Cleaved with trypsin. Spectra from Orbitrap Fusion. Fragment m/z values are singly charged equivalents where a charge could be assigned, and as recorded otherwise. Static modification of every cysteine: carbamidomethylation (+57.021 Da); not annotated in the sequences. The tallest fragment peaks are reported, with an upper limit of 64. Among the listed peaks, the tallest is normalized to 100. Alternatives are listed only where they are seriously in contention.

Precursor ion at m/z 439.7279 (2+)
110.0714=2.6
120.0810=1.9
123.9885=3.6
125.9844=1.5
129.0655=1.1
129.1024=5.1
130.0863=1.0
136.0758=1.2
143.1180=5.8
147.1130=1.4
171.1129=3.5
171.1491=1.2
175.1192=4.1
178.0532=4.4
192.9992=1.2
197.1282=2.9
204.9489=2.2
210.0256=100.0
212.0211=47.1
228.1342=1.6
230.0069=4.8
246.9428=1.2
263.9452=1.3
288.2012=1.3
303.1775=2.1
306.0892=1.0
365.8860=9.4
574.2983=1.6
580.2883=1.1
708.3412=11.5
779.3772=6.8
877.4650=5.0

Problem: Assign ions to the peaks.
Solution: 175.1192 = y1 +R, 303.1775 = y3 +GA, 580.2883 = y5 +NY, 708.3412 = y7 +GA, 779.3772 = y8 +A, 171.1129 = b2 +VA, 228.1342 = b3 +G, 143.1180 = a2, 136.0758 = immonium Y

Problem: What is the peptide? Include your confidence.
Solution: VAGANYGAR - 99%

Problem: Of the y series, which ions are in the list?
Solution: y1, y3, y5, y7 and y8.

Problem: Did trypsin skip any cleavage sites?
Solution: No missed sites.